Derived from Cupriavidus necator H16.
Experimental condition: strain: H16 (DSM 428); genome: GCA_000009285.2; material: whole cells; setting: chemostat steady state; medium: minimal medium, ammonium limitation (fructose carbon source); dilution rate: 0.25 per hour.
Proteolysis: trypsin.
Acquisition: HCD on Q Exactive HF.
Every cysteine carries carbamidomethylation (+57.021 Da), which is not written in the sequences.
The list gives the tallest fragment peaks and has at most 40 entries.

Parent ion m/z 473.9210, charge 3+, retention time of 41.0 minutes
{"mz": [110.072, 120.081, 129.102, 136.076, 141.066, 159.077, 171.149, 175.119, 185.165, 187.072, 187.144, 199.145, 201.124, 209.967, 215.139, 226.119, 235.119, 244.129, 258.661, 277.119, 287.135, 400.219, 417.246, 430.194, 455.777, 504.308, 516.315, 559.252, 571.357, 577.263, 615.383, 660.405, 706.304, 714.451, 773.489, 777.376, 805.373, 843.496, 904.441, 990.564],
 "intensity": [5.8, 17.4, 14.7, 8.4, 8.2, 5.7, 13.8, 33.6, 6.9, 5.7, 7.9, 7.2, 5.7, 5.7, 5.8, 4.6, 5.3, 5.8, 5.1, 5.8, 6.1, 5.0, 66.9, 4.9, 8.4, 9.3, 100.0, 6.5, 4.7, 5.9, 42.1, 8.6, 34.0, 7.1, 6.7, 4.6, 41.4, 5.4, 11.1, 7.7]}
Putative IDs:
#1 ADDKFEVVVLER | secure, 99%
Formula: C63H102N16O21
Calculated monoisotopic mass: 1418.7405 Da
Precursor mass error: +0.4 ppm
Share of listed intensity explained: 79%
Bonds covered: 8 of 11
Protein match: Elongation factor P (efp, Q0K8N9)
Species: Cupriavidus necator
Measured neutral mass: 1418.741 Da
Residues whose order the peaks leave open: A1-D2, D3-K4, L10-E11
Fragment assignments: 120.081 -> imm(F), 159.077 -> a2, 171.149 -> int. VV-CO, 175.119 -> y1, 187.072 -> b2, 199.145 -> int. VV, 244.129 -> int. DK, 258.661 -> y4++, 277.119 -> int. FE, 287.135 -> y2-NH3, 400.219 -> y3-NH3, 417.246 -> y3, 430.194 -> b4, 516.315 -> y4, 559.252 -> b5-H2O, 577.263 -> b5, 615.383 -> y5, 706.304 -> b6, 714.451 -> y6, 777.376 -> a7, 805.373 -> b7, 843.496 -> y7, 904.441 -> b8, 990.564 -> y8